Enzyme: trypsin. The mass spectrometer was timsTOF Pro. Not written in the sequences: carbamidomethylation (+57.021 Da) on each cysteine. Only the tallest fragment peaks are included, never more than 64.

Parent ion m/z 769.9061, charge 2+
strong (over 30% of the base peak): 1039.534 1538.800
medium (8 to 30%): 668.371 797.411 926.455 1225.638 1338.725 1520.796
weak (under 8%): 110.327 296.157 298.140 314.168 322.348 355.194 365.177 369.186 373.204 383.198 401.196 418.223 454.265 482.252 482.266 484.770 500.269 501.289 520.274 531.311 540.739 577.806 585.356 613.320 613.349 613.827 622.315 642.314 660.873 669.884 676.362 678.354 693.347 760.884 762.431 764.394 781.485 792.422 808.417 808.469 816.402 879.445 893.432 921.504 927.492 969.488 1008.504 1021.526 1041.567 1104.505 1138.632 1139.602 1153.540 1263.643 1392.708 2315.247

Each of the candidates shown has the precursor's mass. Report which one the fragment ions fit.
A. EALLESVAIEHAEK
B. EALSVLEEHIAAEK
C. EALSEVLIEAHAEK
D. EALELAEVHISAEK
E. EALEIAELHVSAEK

Best fit: B
Matches among the b and y ions: 7 for A, 17 for B, 9 for C, 6 for D and 6 for E.

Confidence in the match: 0.99
Matched peaks: 418.223 (y4+), 531.311 (y5+), 668.371 (y6+), 797.411 (y7+), 926.455 (y8+), 1039.534 (y9+), 520.274 (y9++), 1225.638 (y11+), 613.320 (y11++), 1338.725 (y12+), 314.168 (b3+), 401.196 (b4+), 500.269 (b5+), 613.349 (b6+), 1008.504 (b9+), 1263.643 (b12+), 1392.708 (b13+), 1021.526 (y9-H2O+), 296.157 (b3-H2O+), 383.198 (b4-H2O+), 482.266 (b5-H2O+), 373.204 (a4+), 585.356 (a6+), 1538.800 (prec+)